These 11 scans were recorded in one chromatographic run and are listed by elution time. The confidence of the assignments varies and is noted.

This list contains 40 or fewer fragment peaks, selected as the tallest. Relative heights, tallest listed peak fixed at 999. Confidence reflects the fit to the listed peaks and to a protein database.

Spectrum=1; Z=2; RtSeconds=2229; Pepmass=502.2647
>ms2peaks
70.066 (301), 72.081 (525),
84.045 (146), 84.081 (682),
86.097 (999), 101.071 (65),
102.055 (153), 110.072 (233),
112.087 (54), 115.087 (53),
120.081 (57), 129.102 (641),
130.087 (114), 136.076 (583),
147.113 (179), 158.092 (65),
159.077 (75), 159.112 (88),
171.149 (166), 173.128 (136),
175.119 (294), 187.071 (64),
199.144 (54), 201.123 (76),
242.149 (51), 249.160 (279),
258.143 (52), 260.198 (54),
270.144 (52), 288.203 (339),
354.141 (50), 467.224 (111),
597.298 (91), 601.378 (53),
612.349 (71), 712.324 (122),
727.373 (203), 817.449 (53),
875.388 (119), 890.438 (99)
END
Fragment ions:
147.113,y1
612.349,y5
727.373,y6
890.438,y7
129.102,y1-H2O
130.087,y1-NH3
249.160,a2
354.141,int(N(+0.98)TH)
467.224,int(N(+0.98)THL)
84.081,imm. K-NH3
86.097,imm. L/I
110.072,imm. H
136.076,imm. Y
First choice: LYN(+0.98)THLNK [more likely than not]
Precursor neutral mass: 1002.515 Da

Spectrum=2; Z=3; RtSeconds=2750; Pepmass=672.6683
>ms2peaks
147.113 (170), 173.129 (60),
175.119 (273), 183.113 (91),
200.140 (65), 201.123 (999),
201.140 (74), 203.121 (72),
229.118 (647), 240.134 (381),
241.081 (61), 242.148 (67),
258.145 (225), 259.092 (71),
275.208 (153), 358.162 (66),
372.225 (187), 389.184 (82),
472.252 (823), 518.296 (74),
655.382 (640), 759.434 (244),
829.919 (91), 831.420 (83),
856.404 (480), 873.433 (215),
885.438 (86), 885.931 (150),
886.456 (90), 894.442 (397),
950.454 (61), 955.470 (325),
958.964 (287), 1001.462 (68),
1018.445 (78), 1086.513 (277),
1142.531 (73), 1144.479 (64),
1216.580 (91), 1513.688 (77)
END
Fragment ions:
147.113,y1
275.208,y2
518.296,y4
759.434,y6
829.919,y13^2+
894.442,y14^2+
958.964,y15^2+
229.118,b2
358.162,b3
1144.479,b9
885.438,y14-H2O^2+
885.931,y14-NH3^2+
950.454,y15-NH3^2+
201.123,a2
240.134,int(EK-H2O)
241.081,int(EE-H2O)
242.148,int(QI)
258.145,int(EK)
259.092,int(EE)
First choice: VEEEEERN(+0.98)QILQNEKK [more likely than not] or VEEEEERNQ(+0.98)ILQNEKK [less likely]
The doubt is over which residue is modified.
Precursor neutral mass: 2014.983 Da

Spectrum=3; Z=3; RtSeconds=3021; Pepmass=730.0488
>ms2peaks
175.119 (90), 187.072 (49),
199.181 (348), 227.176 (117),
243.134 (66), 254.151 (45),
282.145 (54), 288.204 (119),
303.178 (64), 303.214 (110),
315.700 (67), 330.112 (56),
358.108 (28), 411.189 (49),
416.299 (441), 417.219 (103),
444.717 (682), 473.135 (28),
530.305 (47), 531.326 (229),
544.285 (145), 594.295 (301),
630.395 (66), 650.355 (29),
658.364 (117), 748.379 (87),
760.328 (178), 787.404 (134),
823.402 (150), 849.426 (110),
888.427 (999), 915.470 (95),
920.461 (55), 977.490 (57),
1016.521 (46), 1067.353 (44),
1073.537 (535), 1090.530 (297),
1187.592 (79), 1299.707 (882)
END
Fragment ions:
175.119,y1
823.402,y14^2+
227.176,b2
199.181,a2
First choice: LLTSQDLVNTGQLC(+57.02)RQEGR [less likely]
Precursor neutral mass: 2187.125 Da

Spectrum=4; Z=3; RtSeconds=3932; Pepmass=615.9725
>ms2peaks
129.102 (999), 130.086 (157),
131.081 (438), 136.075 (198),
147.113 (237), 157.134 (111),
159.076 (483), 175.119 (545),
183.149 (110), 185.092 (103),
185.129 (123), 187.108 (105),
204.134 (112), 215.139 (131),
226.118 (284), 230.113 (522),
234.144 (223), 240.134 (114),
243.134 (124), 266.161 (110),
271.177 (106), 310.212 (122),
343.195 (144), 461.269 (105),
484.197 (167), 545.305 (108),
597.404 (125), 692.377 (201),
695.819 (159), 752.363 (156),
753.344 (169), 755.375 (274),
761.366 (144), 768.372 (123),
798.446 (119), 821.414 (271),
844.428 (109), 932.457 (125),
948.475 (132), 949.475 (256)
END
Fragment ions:
147.113,y1
234.144,y2
461.269,y4
695.819,y12^2+
752.363,y13^2+
844.428,y15^2+
159.076,b2
230.113,b3
343.195,b4
948.475,b9
129.102,y1-H2O
130.086,y1-NH3
131.081,a2
First choice: SAALLLQNDHNADVQSK with a sodium ion in place of a proton (+21.982 Da) (unlocalised) [highly likely]
Precursor neutral mass: 1844.896 Da

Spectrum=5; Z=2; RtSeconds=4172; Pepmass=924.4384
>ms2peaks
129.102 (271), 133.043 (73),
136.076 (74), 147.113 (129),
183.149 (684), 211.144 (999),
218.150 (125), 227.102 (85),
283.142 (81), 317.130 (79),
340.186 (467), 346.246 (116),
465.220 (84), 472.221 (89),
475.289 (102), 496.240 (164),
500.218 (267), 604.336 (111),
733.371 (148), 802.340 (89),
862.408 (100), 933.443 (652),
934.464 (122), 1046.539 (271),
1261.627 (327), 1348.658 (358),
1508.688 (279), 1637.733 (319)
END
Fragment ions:
147.113,y1
218.150,y2
346.246,y3
475.289,y4
733.371,y6
862.408,y7
933.443,y8
1046.539,y9
1261.627,y11
1348.658,y12
1508.688,y13
1637.733,y14
211.144,b2
340.186,b3
500.218,b4
802.340,b7
129.102,y1-H2O
183.149,a2
472.221,a4
133.043,imm. C(cam)
First choice: (+26.02)-IAEC(+57.02)SSQLAEEEEKAK [highly likely]
Theoretical neutral mass: 1846.8619 Da
Precursor neutral mass: 1846.862 Da
Order taken from the database: I1-A2, S6-Q7

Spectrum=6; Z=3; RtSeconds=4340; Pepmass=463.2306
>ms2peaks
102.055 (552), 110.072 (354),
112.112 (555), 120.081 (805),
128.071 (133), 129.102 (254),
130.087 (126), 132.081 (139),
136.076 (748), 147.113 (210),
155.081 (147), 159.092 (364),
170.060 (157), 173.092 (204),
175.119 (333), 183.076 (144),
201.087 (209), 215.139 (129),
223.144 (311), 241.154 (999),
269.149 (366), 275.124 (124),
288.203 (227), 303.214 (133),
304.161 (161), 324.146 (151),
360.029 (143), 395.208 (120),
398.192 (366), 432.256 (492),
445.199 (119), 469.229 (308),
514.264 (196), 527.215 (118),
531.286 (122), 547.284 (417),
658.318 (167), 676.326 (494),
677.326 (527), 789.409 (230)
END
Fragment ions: none
First choice: none found
Precursor neutral mass: 1386.670 Da

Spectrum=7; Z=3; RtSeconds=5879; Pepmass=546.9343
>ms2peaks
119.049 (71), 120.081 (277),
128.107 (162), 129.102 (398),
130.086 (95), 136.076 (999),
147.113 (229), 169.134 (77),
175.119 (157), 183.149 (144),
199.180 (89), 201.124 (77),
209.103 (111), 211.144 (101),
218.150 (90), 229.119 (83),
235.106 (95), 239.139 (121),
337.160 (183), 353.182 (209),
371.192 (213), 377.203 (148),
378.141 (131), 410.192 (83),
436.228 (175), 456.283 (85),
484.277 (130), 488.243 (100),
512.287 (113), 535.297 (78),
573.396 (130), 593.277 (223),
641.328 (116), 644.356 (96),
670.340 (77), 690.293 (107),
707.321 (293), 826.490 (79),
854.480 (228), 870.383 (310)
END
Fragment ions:
147.113,y1
377.203,y3
593.277,y5
707.321,y6
870.383,y7
371.192,b3
484.277,b4
670.340,b6
129.102,y1-H2O
130.086,y1-NH3
690.293,y6-NH3
239.139,b2-H2O
353.182,b3-H2O
128.107,a1
456.283,a4
136.076,imm. Y
First choice: (+42.01)-LTNLEGVYNSETEK [highly likely]
Theoretical neutral mass: 1637.7784 Da
Precursor neutral mass: 1637.781 Da
Order taken from the database: L1-N3, E5-G6, S10-E11, T12-E13

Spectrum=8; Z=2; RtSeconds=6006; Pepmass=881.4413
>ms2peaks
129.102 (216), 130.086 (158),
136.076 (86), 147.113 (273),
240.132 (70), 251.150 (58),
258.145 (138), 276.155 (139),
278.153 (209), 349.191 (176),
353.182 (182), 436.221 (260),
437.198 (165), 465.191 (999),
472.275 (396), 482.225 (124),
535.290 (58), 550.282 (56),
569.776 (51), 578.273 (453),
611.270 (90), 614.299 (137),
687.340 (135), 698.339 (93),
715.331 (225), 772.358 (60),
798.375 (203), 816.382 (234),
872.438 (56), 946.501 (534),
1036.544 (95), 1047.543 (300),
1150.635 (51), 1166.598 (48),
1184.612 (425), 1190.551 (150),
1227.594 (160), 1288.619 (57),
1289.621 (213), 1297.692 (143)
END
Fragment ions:
147.113,y1
278.153,y2
349.191,y3
436.221,y4
535.290,y5
946.501,y10
1047.543,y11
1184.612,y12
1297.692,y13
465.191,b4
578.273,b5
715.331,b6
816.382,b7
1227.594,b12
614.299,b12^2+
129.102,y1-H2O
130.086,y1-NH3
1166.598,y12-H2O
798.375,b7-H2O
569.776,b11-H2O^2+
698.339,b14-H2O^2+
437.198,a4
550.282,a5
687.340,a6
872.438,precursor-H2O^2+
240.132,int(AVS-H2O)
251.150,int(IH)
258.145,int(AVS)
First choice: C(+39.99)AIHLHTPATAAVSAMK [more likely than not]
Precursor neutral mass: 1760.868 Da

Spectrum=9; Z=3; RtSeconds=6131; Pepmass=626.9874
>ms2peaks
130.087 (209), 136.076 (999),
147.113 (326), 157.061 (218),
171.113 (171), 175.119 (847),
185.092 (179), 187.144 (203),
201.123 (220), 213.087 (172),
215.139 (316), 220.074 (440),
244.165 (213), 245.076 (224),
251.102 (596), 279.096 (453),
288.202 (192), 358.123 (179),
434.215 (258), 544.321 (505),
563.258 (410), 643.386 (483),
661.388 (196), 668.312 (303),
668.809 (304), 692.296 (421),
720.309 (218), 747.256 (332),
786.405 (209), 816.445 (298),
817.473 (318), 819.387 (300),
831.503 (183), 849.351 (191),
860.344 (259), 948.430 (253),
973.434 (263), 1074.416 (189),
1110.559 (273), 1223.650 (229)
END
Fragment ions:
175.119,y1
288.202,y2
544.321,y5
643.386,y6
1110.559,y11
1223.650,y12
816.445,y16^2+
668.312,b13^2+
220.074,a2
668.809,b13^2+ 13C
First choice: C(+57.02)SPPTLLGN(+0.98)SAHVAQGLR [more likely than not]
Precursor neutral mass: 1877.940 Da

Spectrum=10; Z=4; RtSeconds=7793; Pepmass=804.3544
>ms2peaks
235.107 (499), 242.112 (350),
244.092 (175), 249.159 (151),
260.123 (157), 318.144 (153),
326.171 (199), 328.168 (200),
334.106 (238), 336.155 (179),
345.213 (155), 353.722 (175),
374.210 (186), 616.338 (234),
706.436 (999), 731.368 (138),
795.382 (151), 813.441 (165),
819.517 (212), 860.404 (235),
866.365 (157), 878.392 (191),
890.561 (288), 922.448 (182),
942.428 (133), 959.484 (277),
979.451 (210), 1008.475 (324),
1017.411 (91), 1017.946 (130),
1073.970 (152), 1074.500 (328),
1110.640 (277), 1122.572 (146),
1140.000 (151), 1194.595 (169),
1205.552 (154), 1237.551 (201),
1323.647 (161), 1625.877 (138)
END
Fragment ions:
374.210,y3
616.338,y5
731.368,y6
860.404,y7
959.484,y8
1074.500,y9
1017.411,y17^2+
1073.970,y18^2+
1237.551,y21^2+
235.107,b2
336.155,b3
1205.552,y21-CH4SO^2+
318.144,b3-H2O
328.168,int(PVM)
334.106,int(SMD)
First choice: SFTSMDAPVMIMN(+0.98)GKDEM(+15.99)HDVEDELAQR as its M+1 isotope [highly likely]
Theoretical neutral mass: 3212.3770 Da
Precursor neutral mass: 3213.388 Da (M+1 peak)
Order taken from the database: S1-F2, S4-A7, P8-M10, M12-H19, E24-L25, A26-R28

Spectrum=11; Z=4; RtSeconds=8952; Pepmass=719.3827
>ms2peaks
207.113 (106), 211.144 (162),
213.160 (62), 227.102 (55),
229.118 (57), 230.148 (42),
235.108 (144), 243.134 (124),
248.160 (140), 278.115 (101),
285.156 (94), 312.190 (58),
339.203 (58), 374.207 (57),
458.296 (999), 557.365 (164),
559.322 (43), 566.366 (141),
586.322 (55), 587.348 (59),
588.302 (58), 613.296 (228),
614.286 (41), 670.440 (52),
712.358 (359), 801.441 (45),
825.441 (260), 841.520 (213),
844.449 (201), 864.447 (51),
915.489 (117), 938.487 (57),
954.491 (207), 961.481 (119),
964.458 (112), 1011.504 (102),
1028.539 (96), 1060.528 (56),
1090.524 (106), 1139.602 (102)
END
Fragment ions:
248.160,y2
458.296,y4
557.365,y5
670.440,y6
841.520,y8
613.296,b5
712.358,b6
825.441,b7
954.491,b8
1011.504,b9
1139.602,b10
230.148,y2-H2O
211.144,int(PI)
213.160,int(VL)
229.118,int(VE)
243.134,int(LE)
285.156,int(GNL)
312.190,int(PLT)
374.207,int(PIY)
588.302,int(PIYVD)
First choice: (+26.02)-SRDVEVLEGKPIYVDC(+57.02)FGNLVPLTK [less likely]
Precursor neutral mass: 2873.502 Da

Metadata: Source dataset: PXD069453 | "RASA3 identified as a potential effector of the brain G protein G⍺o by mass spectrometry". The sample analysed here came from Mus musculus. Conditions of this sample: material: whole brain lysate immunoprecipitate; treatment: control IgG IP; extract: gel plug in-gel tryptic digest. Proteins were subjected to digestion with trypsin. Measurements were performed with Q Exactive Plus as the instrument.